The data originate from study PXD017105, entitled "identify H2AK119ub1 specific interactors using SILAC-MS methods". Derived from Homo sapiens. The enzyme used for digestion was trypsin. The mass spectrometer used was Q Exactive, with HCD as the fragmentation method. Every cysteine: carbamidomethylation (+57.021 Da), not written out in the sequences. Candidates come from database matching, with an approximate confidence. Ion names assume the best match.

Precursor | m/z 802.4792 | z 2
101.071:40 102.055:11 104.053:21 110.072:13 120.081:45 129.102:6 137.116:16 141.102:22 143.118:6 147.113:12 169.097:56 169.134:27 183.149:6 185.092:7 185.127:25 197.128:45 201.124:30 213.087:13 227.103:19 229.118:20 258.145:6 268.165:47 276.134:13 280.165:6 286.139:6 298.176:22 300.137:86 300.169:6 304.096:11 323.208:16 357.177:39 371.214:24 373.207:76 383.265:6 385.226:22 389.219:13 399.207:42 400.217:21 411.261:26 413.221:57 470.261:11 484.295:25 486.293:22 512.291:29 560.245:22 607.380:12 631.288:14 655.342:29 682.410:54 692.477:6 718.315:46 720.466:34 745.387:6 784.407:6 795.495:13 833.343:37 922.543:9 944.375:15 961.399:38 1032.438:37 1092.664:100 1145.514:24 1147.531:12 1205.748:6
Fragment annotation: 102.06: imm E; 104.05: imm M; 129.10: y1-H2O; 147.11: y1; 169.13: a2; 197.13: b2; 258.15: y2-H2O; 268.17: b3; 280.17: internal LPS-H2O; 298.18: internal LPS; 300.14: internal PAM; 371.21: a4; 373.21: y3; 399.21: b4; 411.26: internal LPSL; 413.22: internal PAML; 484.30: a5; 486.29: y4; 512.29: b5; 607.38: internal PSLLPV; 682.41: y6; 795.50: y7; 922.54: b9; 1092.66: y10; 1205.75: y11
Shortlist:
* VPAMLPSLLPVLPEK (confident, 99%)
PTMs: none
Chemical formula: C76H130N16O19S
Error: +1.2 ppm
Share of listed intensity explained: 49%
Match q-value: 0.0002
Protein's organism: Homo sapiens
Residues whose order the peaks leave open: V1-P2, P6-L8, P10-V11, P13-E14